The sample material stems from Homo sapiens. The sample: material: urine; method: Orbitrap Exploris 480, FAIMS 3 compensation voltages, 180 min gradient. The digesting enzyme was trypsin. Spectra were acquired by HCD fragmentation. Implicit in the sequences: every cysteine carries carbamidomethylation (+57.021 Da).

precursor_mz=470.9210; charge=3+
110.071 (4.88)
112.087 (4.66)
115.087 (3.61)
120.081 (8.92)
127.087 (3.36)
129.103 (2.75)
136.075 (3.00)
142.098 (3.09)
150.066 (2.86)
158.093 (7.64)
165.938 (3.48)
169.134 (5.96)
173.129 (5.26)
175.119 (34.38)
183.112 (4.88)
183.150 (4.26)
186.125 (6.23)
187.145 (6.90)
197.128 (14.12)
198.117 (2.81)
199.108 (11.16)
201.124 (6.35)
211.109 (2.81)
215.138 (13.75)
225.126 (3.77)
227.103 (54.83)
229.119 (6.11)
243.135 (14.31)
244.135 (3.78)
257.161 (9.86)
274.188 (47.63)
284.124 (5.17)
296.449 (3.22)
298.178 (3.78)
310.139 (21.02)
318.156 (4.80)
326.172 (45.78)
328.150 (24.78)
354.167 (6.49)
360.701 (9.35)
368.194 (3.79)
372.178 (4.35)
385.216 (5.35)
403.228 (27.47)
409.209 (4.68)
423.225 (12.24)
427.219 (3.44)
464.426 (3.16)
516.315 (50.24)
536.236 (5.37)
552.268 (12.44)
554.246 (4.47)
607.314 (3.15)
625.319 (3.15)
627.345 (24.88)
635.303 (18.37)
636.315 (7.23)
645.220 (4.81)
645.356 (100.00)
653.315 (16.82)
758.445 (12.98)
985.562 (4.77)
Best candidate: PEVPETIELEVR
Match confidence: confident, 99%
Cleavages seen: 10 of 11 | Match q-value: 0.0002 | Source protein: Basement membrane-specific heparan sulfate proteoglycan core protein (HSPG2, P98160) | Protein positions: 4224-4235 | Species: Homo sapiens | Termini: one end was not made by the enzyme | Stretches of unproven order: P1-E2
Labelled peaks:
645.356	y5
227.103	b2
516.315	y4
274.188	y2
326.172	b3
175.119	y1
403.228	y3
627.345	y5-H2O
328.150	internal PET
310.139	internal PET-H2O
635.303	b6-H2O
653.315	b6
243.135	internal IE
197.128	internal VP
215.138	internal TI
758.445	y6
552.268	b5
423.225	b4
199.108	a2
257.161	y2-NH3
158.093	y1-NH3
187.145	internal TI-CO
354.167	internal ELE-H2O
201.124	internal EV-CO
229.119	internal EV
169.134	internal VP-CO
385.216	y3-H2O
112.087	Imm-R-NH3
372.178	internal ELE
298.178	a3
225.126	internal IE-H2O
427.219	internal VPET
625.319	a6
211.109	internal EV-H2O